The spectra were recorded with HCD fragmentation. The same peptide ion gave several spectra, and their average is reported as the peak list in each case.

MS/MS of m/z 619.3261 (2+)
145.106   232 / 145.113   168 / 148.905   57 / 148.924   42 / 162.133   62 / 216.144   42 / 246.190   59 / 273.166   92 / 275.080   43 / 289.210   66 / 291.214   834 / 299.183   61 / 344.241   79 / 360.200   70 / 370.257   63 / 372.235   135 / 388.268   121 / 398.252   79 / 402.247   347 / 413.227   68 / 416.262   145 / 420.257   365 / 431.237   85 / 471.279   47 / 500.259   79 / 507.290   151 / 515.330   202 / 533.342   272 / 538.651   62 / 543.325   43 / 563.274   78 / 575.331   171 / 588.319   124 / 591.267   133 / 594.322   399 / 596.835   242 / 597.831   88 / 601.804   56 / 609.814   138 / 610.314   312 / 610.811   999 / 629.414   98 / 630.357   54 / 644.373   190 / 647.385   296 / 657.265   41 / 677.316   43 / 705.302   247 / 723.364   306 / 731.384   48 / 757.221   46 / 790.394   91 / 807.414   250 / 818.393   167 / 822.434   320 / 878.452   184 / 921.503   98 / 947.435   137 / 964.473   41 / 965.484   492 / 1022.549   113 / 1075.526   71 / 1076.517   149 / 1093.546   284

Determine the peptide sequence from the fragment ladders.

The precursor has m/z 619.3261 and charge 2+, which gives a neutral mass of 1236.638 Da.

y series read C-terminus first; origin at water plus a proton (19.018):
y1 291.214: +272.196 = K(+144.10)
y2 420.257: +129.043 = E
y3 533.342: +113.085 = L/I
y4 647.385: +114.043 = N
y? 807.414: +160.029 = a mass that would fit C + G
y? 878.452: +71.038 = A
y? 965.484: +87.032 = S
Going from the last y ion to the whole peptide (MH+): 272.16 = Q with the terminal +144.10

Reading from the N-terminal end, the b series starts at a proton (1.007):
b1 273.166: +272.159 = Q with the terminal +144.10
b2 360.200: +87.034 = S
b3 431.237: +71.037 = A
b? 591.267: +160.030 = a mass that would fit C + G
b? 818.393: +227.126 = a mass that would fit A + R, or L/I + N, or Q + V
b? 947.435: +129.042 = E
What is left from the last b ion to MH+ less water: 272.20 = K(+144.10)

Result: [iTRAQ4plex]-QSA[160.030 Da]NLEK[iTRAQ4plex], incomplete where a mass is shown. Each L may be isoleucine.

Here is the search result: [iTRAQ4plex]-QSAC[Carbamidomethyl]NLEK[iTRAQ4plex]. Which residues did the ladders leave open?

160.030 = C[Carbamidomethyl] (calculated 160.031)
The peptide's calculated mass is 1236.638 Da.

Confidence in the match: 99%
Fragment assignments: 145.106 = whole tag | 273.166 = b1 | 275.080 = int(C[Carbamidomethyl]N) | 291.214 = y1 | 360.200 = b2 | 402.247 = y2-H2O | 413.227 = b3-H2O | 420.257 = y2 | 431.237 = b3 | 515.330 = y3-H2O | 533.342 = y3 | 563.274 = a4 | 591.267 = b4 | 610.314 = prec-H2O++ | 610.811 = prec-NH3++ | 630.357 = y4-NH3 | 647.385 = y4 | 790.394 = y5-NH3 | 807.414 = y5 | 818.393 = b6 | 878.452 = y6 | 947.435 = b7 | 965.484 = y7